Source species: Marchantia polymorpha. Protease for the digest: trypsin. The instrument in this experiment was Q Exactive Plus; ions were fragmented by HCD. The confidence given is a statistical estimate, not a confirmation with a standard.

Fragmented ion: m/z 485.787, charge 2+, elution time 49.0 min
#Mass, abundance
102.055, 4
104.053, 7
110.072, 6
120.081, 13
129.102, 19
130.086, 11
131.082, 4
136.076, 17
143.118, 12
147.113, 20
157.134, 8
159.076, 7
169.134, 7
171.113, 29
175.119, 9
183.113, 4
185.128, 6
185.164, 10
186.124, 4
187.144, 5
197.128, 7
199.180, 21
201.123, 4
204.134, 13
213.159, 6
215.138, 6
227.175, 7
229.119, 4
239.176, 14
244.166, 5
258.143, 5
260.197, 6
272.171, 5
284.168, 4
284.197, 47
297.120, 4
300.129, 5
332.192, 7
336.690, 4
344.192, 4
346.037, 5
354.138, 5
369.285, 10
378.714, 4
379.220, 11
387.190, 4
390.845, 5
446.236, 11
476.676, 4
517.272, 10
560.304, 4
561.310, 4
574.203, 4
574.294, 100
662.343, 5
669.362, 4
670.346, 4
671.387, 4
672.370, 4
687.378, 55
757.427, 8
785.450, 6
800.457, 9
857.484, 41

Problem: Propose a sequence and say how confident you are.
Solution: IGLLGANGAGK, 99%

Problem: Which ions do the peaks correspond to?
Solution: 129.10: y1-18, 130.09: y1-17, 143.12: a2, 147.11: y1, 171.11: b2, 186.12: y2-18, 199.18: internal LL-28, 204.13: y2, 227.18: internal LL, 258.14: y3-17, 284.20: b3, 300.13: internal GANG, 332.19: y4, 344.19: y8^2, 446.24: y5, 517.27: y6, 574.29: y7, 670.35: y8-17, 687.38: y8, 800.46: y9, 857.48: y10

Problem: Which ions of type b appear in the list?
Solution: b2 and b3.

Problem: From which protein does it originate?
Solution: ABC transporter domain-containing protein (AXG93_531s1170, A0A176VP08), residues 135 to 145.